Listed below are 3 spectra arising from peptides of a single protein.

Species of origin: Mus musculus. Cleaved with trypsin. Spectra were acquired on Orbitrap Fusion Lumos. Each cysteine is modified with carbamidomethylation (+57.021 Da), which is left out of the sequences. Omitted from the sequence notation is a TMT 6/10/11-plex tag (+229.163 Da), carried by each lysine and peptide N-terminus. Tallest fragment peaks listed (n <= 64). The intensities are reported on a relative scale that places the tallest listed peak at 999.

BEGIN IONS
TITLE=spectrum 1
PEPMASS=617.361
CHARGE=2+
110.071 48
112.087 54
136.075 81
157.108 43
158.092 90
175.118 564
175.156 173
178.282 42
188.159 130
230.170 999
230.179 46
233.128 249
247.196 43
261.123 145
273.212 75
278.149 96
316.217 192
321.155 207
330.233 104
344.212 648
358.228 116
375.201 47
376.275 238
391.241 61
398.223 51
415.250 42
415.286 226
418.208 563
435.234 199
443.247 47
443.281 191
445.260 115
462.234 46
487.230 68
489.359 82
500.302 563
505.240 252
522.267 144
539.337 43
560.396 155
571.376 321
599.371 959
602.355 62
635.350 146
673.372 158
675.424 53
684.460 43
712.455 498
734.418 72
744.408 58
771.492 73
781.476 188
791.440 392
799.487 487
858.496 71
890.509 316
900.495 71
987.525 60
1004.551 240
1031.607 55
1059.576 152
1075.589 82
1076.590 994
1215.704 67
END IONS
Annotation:
m/z 175.118: y(1)+
m/z 435.234: y(3)+
m/z 522.267: y(4)+
m/z 635.350: y(5)+
m/z 734.418: y(6)+
m/z 791.440: y(7)+
m/z 890.509: y(8)+
m/z 344.212: b(1)+
m/z 443.281: b(2)+
m/z 500.302: b(3)+
m/z 599.371: b(4)+
m/z 712.455: b(5)+
m/z 799.487: b(6)+
m/z 157.108: y(1)-H2O+
m/z 158.092: y(1)-NH3+
m/z 321.155: y(2)-NH3+
m/z 418.208: y(3)-NH3+
m/z 505.240: y(4)-NH3+
m/z 781.476: b(6)-H2O+
m/z 316.217: a(1)+
m/z 415.286: a(2)+
m/z 571.376: a(4)+
m/z 684.460: a(5)+
m/z 771.492: a(6)+
m/z 233.128: int. PY-CO
m/z 261.123: int. PY
m/z 112.087: immonium R-NH3
m/z 136.075: immonium Y
m/z 230.170: whole tag
Call: NVGVISPYR
Conf.: 0.99

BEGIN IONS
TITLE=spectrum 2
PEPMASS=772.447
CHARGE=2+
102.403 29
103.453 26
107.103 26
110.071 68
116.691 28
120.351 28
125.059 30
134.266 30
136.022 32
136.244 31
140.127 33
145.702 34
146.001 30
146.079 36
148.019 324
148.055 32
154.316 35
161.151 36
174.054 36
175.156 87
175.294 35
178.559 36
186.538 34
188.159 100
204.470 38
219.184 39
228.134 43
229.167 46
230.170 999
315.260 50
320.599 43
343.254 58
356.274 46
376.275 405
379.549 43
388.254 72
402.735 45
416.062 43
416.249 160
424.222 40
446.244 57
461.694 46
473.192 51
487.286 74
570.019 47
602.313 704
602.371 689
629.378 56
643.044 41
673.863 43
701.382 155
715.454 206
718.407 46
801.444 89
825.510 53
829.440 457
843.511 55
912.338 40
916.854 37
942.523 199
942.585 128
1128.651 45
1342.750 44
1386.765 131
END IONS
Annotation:
m/z 376.275: y(1)+
m/z 602.371: y(3)+
m/z 715.454: y(4)+
m/z 843.511: y(5)+
m/z 942.585: y(6)+
m/z 1128.651: y(8)+
m/z 416.249: b(1)+
m/z 487.286: b(2)+
m/z 602.313: b(3)+
m/z 701.382: b(4)+
m/z 829.440: b(5)+
m/z 942.523: b(6)+
m/z 825.510: y(5)-H2O+
m/z 388.254: a(1)+
m/z 801.444: a(5)+
m/z 228.134: int. VQ
m/z 230.170: whole tag
Call: WADVQLPEK
Conf.: 0.99

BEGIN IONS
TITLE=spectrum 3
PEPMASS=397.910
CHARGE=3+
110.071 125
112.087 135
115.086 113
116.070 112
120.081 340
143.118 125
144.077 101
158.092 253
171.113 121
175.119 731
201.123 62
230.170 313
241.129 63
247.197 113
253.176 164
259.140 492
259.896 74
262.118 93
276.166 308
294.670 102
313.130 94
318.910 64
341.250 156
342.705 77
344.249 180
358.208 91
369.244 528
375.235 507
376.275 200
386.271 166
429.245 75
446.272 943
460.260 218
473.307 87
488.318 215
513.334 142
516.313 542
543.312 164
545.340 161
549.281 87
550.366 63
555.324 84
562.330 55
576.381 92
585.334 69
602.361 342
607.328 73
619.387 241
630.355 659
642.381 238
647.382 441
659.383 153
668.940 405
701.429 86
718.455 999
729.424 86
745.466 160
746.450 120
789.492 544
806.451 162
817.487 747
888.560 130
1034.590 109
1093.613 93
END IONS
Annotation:
m/z 175.119: y(1)+
m/z 276.166: y(2)+
m/z 375.235: y(3)+
m/z 446.272: y(4)+
m/z 545.340: y(5)+
m/z 659.383: y(6)+
m/z 806.451: y(7)+
m/z 386.271: b(1)+
m/z 647.382: b(3)+
m/z 746.450: b(4)+
m/z 817.487: b(5)+
m/z 158.092: y(1)-NH3+
m/z 259.140: y(2)-NH3+
m/z 358.208: y(3)-NH3+
m/z 429.245: y(4)-NH3+
m/z 516.313: b(2)-NH3+
m/z 630.355: b(3)-NH3+
m/z 729.424: b(4)-NH3+
m/z 619.387: a(3)+
m/z 718.455: a(4)+
m/z 789.492: a(5)+
m/z 143.118: int. VA-CO
m/z 171.113: int. VA
m/z 201.123: int. VT
m/z 262.118: int. FN
m/z 112.087: immonium R-NH3
m/z 120.081: immonium F
m/z 230.170: whole tag
Call: RFNVAVTR
Conf.: 0.99

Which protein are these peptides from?
Putative helicase MOV-10 (Mov10, P23249).

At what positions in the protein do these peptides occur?
WADVQLPEK (82-90), NVGVISPYR (827-835), RFNVAVTR (905-912).

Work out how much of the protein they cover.
In residues: 26 of 1004, or 3%.